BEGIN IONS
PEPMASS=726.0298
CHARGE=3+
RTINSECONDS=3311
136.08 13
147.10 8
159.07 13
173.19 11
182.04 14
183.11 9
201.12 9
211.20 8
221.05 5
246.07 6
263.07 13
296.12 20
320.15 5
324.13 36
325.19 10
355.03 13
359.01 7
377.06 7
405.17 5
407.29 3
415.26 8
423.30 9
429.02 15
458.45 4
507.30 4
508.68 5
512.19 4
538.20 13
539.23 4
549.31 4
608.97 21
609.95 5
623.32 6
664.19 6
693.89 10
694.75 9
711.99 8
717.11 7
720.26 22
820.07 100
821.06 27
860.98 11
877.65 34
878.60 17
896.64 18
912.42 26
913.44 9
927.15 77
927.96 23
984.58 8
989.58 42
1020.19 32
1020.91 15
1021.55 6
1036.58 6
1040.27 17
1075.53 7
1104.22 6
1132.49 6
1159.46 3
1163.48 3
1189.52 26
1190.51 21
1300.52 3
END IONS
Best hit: HWVDPLPDAEGRQIAANMR
Certainty: 90%
Other candidates: none close
Modified residues: none
Formula: C94H146N30O28S
Calculated monoisotopic mass: 2175.0644 Da
Species: Mus musculus
Order not shown by the fragments: P5-D8, A9-A15, A16-R19
Marked peaks: 159.07 [Imm-W], 246.07 [y4++], 296.12 [a2], 324.13 [b2], 405.17 [b3-H2O], 423.30 [b3 or b7++], 507.30 [b9-H2O++], 538.20 [b4], 539.23 [b4 isotope], 608.97 [y11++], 720.26 [parent-H2O+++], 820.07 [y15++], 877.65 [y16++], 927.15 [y17++], 1020.19 [y18++]

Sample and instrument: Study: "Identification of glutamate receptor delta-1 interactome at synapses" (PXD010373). The sample analysed here came from Mus musculus. Experimental condition: strain: Swiss; material: brain synaptic membrane fraction; time: postnatal day 15; extract: immunoprecipitation, on-bead tryptic digest. Peptides were produced with trypsin as the protease. Acquired on Orbitrap Fusion Lumos with HCD. MS2 resolution: low (0.5 m/z tolerance).